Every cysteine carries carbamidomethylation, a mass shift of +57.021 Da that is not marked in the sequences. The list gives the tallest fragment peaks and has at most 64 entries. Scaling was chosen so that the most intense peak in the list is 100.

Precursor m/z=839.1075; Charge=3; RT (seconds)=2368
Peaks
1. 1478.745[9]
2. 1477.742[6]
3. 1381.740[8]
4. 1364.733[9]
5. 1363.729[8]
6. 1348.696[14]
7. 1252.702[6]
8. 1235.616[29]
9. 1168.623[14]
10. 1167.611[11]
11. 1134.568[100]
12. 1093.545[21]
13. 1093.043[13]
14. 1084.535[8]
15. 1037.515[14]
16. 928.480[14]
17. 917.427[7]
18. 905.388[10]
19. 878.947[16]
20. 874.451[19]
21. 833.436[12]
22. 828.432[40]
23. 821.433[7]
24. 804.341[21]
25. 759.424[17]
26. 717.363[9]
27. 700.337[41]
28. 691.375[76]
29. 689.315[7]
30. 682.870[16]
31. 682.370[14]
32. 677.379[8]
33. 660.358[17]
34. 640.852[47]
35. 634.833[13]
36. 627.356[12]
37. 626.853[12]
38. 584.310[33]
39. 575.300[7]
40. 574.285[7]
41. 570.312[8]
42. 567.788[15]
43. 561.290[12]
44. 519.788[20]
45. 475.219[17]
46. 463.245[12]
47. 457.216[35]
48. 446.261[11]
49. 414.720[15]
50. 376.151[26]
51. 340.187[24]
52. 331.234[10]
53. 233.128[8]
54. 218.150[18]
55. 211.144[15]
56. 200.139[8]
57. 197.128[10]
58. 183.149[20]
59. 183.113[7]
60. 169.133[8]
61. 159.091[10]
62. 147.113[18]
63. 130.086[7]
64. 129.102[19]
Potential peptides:
1) RQGDKDKPLELTPYDVVDDIAK [99%]
Theoretical neutral mass: 2514.2966 Da | Precursor error: +1.6 ppm | Intensity explained: 86% | Bond coverage: 17 of 21 | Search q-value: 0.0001 | Stretches of unproven order: R1-D4, K5-D6
Peaks accounted for: 1134.568 (y10) | 691.375 (b12 2+) | 640.852 (b11 2+) | 700.337 (b6) | 828.432 (b7) | 457.216 (b4) | 584.310 (b10 2+) | 1235.616 (y11) | 376.151 (int. PYD) | 340.187 (int. PLE) | 1093.545 (b19 2+ iso1) | 183.149 (int. PL-CO) | 519.788 (b9 2+) | 874.451 (y8) | 129.102 (y1-H2O) | 218.150 (y2) | 147.113 (y1) | 475.219 (int. PYDV) | 660.358 (y6) | 759.424 (y7) | 682.870 (b12-H2O 2+ iso1) | 878.947 (b15 2+) | 567.788 (y10 2+) | 211.144 (int. PL) | 414.720 (b7 2+) | 1168.623 (b10 iso1) | 1348.696 (y12) | 1037.515 (y9) | 682.370 (b12-H2O 2+) | 928.480 (b16 2+) | 1093.043 (b19 2+) | 833.436 (parent-NH3 3+) | 561.290 (y5) | 463.245 (b8 2+) | 446.261 (y4) | 1167.611 (b10) | 331.234 (y3) | 1478.745 (y13 iso1) | 1364.733 (b12-H2O iso1) | 1084.535 (b19-NH3 2+) | 200.139 (y2-H2O) | 1381.740 (b12) | 1363.729 (b12-H2O) | 689.315 (int. PYDVVD) | 821.433 (b14 2+) | 574.285 (int. PYDVV) | 130.086 (y1-NH3) | 575.300 (b10-H2O 2+) | 1477.742 (y13)

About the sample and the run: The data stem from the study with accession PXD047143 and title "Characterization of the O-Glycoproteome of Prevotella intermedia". The sample derives from Prevotella intermedia ATCC 25611 = DSM 20706. Conditions of this sample: strain: ATCC 25611. Digest: trypsin. The experiment used Orbitrap Fusion Lumos as its mass spectrometer.